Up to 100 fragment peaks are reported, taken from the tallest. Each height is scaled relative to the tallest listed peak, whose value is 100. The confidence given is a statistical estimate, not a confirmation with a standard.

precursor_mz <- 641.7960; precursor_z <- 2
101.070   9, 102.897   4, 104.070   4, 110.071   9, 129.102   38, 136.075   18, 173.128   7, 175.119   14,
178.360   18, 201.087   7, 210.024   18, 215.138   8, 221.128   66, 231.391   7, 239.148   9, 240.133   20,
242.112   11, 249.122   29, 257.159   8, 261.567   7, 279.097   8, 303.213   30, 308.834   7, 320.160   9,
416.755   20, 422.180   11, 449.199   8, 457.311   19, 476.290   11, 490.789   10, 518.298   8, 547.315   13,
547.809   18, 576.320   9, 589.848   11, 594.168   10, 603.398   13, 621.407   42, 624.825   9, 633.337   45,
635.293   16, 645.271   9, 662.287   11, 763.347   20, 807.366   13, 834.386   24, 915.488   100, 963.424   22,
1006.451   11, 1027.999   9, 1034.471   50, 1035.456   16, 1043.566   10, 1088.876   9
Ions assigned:
- 101.070: immonium Q
- 175.119: y1
- 221.128: a2
- 249.122: b2
- 320.160: b3
- 422.180: y3
- 449.199: b4
- 635.293: y5
- 763.347: y6
- 834.386: y7
- 963.424: y8
- 1034.471: y9
Call: TFAEAQNVC(+57.02)SR
Match probability: 99%
Mods: carbamidomethylation on C9
Elemental formula: C52H83N17O19S
Monoisotopic mass: 1281.5772 Da
Mass error: +0.2 ppm
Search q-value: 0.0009
Protein match: Proteoglycan 3 (PRG3, Q9Y2Y8)
Observed mass: 1281.577 Da
Order not fixed by the main ion series: T1-F2, N7-V8, C9-S10

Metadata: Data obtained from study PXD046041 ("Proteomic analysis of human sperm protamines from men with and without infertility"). The sample originates from Homo sapiens. The sample: material: sperm; extract: acid-extracted protamines, gel bands of protamine 1 and 2. Enzyme used for proteolysis: trypsin. The peptides were measured on Orbitrap Fusion Lumos.